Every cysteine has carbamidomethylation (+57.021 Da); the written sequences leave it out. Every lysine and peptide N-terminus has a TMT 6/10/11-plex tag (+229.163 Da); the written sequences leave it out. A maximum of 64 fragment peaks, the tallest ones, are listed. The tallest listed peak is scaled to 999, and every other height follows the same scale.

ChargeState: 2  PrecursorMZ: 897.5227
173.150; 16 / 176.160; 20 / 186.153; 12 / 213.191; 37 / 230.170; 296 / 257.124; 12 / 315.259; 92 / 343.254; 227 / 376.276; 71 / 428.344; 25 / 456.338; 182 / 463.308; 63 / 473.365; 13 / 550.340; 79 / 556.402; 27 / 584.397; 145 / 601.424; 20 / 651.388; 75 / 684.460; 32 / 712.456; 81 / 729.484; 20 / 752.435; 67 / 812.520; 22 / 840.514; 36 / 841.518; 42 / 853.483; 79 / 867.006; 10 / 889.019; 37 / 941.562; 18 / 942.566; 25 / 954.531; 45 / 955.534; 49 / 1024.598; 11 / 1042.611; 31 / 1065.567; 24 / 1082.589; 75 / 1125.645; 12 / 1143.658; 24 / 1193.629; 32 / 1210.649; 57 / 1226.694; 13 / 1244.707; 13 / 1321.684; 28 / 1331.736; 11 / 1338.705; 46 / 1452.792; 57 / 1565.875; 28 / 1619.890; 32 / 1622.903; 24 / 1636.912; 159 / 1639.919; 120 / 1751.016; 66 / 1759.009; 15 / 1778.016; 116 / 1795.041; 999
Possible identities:
- LLQQQTTTTSSK (confidence 0.99)
Modified residues: only the fixed ones
Formula: C71[13C]8H138N18[15N]2O26
Theoretical neutral mass: 1793.0300 Da
Precursor error: +0.5 ppm
Explained intensity: 53%
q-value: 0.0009
Protein's organism: Homo sapiens
Annotated peaks:
  230.170 cleaved tag
  257.124 internal QQ
  315.259 a1
  343.254 b1
  376.276 y1
  428.344 a2
  456.338 b2
  463.308 y2
  550.340 y3
  556.402 a3
  584.397 b3
  651.388 y4
  684.460 a4
  712.456 b4
  752.435 y5
  812.520 a5
  840.514 b5
  853.483 y6
  941.562 b6
  954.531 y7
  955.534 y7 M+1
  1024.598 b7-H2O
  1042.611 b7
  1065.567 y8-NH3
  1082.589 y8
  1125.645 b8-H2O
  1143.658 b8
  1193.629 y9-NH3
  1210.649 y9
  1226.694 b9-H2O
  1244.707 b9
  1321.684 y10-NH3
  1331.736 b10
  1338.705 y10

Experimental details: The sample under study is from Homo sapiens. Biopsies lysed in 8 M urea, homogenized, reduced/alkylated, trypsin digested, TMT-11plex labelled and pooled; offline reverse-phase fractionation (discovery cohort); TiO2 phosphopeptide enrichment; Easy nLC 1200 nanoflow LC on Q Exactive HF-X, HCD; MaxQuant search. The sample: material: esophageal biopsy; multiplexed: Barrett's esophagus, paired adjacent normal and non-Barrett's control biopsies. Proteins were subjected to digestion with trypsin. Acquired on Q Exactive HF-X. Fragments with a clear isotope pattern were recalculated as singly charged ions.